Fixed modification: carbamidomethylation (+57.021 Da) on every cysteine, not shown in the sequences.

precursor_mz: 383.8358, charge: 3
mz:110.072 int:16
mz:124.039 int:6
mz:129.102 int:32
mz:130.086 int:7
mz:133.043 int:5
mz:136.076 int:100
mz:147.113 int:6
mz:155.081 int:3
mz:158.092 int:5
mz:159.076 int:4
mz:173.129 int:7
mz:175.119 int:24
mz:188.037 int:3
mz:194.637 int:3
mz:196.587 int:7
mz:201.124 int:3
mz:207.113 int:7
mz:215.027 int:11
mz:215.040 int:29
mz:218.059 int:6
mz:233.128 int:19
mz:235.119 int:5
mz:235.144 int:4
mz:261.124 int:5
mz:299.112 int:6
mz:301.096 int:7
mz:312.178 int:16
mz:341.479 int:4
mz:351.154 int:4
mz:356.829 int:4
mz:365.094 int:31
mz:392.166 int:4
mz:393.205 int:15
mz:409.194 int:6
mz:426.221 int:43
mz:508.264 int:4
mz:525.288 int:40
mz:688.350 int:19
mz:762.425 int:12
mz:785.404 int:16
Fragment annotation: 175.119 (y1 +R), 312.178 (y2 +H), 426.221 (y3 +N), 525.288 (y4 +V), 688.350 (y5 +Y), 785.404 (y6 +P), 393.205 (y6^2), 218.059 (b2 +CG), 365.094 (b3 +M[Oxidation]), 158.092 (y1-NH3), 409.194 (y3-NH3), 508.264 (y4-NH3), 301.096 (b3-CH4SO), 133.043 (a1), 233.128 (internal-PY-CO), 261.124 (internal-PY), 110.072 (imm(H)), 136.076 (imm(Y))
Sequence: CGM[Oxidation]PYVNHR
Confidence in the match: 0.99
Error: +0.0 ppm | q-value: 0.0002 | From protein: Small ribosomal subunit protein uS2 (rpsB, B9L8B1) | Observed mass: 1148.486 Da | Order not shown by the fragments: C1-G2

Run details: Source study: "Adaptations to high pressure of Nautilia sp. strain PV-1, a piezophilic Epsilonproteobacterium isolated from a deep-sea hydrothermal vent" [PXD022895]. The sample derives from Nautilia sp. PV-1. Experimental condition: strain: PV-1; material: cells; genome: NZ_CP026530. Digestion: trypsin. The experiment used Q Exactive HF as its mass spectrometer.